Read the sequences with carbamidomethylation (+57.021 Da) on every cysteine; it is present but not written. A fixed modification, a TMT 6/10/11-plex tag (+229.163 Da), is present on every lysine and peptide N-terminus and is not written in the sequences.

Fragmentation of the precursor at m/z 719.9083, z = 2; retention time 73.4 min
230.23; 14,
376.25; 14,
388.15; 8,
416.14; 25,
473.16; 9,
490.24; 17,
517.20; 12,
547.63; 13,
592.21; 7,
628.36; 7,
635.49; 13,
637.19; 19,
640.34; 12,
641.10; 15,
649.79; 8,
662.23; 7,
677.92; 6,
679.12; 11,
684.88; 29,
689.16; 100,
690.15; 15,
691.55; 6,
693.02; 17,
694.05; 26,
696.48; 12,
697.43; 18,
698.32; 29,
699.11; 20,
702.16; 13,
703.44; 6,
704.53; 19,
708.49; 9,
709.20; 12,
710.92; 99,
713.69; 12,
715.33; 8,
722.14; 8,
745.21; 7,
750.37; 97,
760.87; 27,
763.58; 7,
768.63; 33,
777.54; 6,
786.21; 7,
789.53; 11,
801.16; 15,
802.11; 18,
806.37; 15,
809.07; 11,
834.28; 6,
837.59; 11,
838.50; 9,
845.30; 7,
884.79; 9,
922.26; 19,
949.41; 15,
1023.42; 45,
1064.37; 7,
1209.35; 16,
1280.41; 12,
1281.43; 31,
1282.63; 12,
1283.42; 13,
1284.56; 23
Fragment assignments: y1 +K = 376.25, y2 +N = 490.24, y3 +F = 637.19, y4 +L = 750.37, y6 +GD = 922.26, y7 +T = 1023.42, b1 +W = 416.14, b2 +T = 517.20, b4 +GD = 689.16, b5 +L = 802.11, b6 +F = 949.41, y2-NH3 = 473.16, a1 = 388.15, parent-H2O²⁺ = 710.92, b4+i = 690.15
Peptide call: WTGDLFNK
Match probability: 0.99
Alternatives: none close
Error: -0.1 ppm | Bonds covered: 6 of 7 | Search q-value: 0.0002 | Measured neutral mass: 1437.802 Da | Order taken from the database: G3-D4

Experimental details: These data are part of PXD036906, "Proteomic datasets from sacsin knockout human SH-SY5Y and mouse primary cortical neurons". Organism(s): Mus musculus. Protein digestion was performed with trypsin. The technique used to fragment the peptides was CID. Fragment m/z values are accurate only to about 0.5.